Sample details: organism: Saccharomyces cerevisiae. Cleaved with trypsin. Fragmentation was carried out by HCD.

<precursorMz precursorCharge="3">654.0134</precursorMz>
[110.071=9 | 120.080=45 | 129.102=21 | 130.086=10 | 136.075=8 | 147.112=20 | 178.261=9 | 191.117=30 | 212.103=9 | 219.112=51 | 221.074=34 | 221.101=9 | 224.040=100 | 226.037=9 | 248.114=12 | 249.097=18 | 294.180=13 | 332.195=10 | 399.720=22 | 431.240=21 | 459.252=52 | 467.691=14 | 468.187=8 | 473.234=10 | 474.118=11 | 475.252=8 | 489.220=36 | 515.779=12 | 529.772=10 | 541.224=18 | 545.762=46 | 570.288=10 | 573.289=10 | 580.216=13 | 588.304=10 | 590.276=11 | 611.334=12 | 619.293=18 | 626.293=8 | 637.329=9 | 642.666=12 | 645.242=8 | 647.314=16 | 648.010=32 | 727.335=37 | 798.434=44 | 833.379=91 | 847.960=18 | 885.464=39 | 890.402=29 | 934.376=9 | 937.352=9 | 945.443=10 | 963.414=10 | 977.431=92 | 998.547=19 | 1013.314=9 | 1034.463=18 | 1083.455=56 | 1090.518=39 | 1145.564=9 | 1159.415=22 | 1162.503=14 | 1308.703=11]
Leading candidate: QHGSNKPNVLSPIEPNTK (0.90)
Elemental formula: C84H138N26O28 | Calculated monoisotopic mass: 1959.0174 Da | Precursor error: +0.5 ppm | Bonds covered: 7 of 17 | Observed mass: 1959.018 Da | Residues the ladder does not order: Q1-H2, G3-K6, P7-V9, P12-E14, P15-T17
Ion assignments: 459.25 y4; 798.43 y7; 885.46 y8; 648.01 precursor-H2O^3; 399.72 y7^2; 129.10 y1-H2O; 147.11 y1; 998.55 y9; 847.96 y16^2; 249.10 b2-NH3; 248.11 b2-H2O; 1308.70 y12; 529.77 b10-NH3^2; 570.29 y5-H2O; 473.23 b9-NH3^2; 573.29 b11-NH3^2; 945.44 b9-NH3; 130.09 y1-NH3; 110.07 imm(H); 1145.56 b11-NH3